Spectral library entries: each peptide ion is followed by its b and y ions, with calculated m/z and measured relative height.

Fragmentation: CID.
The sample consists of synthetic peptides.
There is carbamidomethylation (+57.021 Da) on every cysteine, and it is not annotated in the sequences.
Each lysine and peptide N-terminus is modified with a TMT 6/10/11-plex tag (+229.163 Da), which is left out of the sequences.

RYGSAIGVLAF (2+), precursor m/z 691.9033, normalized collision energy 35
439.258 (20) = b6++
467.769 (50) = b7++
517.303 (300) = b8++
573.845 (999) = b9++
609.364 (659) = b10++
619.381 (50) = y6
764.425 (20) = b5
877.509 (30) = b6
934.531 (30) = b7
1033.599 (80) = b8
1146.683 (30) = b9
1217.720 (10) = b10

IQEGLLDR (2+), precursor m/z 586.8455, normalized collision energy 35
175.119 (170) = y1
290.146 (20) = y2
343.254 (140) = b1
351.693 (10) = y6++
403.230 (20) = y3
415.722 (10) = y7++
471.313 (160) = b2
516.314 (30) = y4
573.336 (430) = y5
600.355 (280) = b3
657.377 (130) = b4
702.378 (80) = y6
770.461 (330) = b5
830.437 (200) = y7
883.545 (210) = b6
998.572 (999) = b7

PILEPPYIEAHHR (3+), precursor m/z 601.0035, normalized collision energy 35
175.119 (10) = y1
260.641 (20) = y4++
312.178 (40) = y2
325.162 (10) = y5++
381.704 (50) = y6++
440.307 (50) = b2
449.237 (80) = y3
463.236 (20) = y7++
511.762 (80) = y8++
520.274 (120) = y4
553.391 (100) = b3
560.288 (999) = y9++
649.316 (160) = y5
681.352 (40) = y11++
682.434 (759) = b4
745.416 (80) = b11++
762.401 (110) = y6
779.486 (50) = b5
813.946 (60) = b12++
925.464 (50) = y7
1022.517 (90) = y8
1039.603 (70) = b7
1119.569 (20) = y9
1152.687 (10) = b8
1281.729 (10) = b9
1352.766 (10) = b10

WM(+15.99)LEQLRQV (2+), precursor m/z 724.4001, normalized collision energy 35
246.145 (20) = y2
386.719 (20) = y6++
402.246 (80) = y3
416.250 (280) = b1
515.330 (100) = y4
516.779 (20) = y8++
563.285 (120) = b2
601.831 (689) = b7++
643.389 (999) = y5
665.861 (380) = b8++
676.369 (150) = b3
772.431 (140) = y6
805.412 (380) = b4
885.515 (230) = y7
933.470 (220) = b5
1032.551 (170) = y8
1046.554 (150) = b6
1202.655 (10) = b7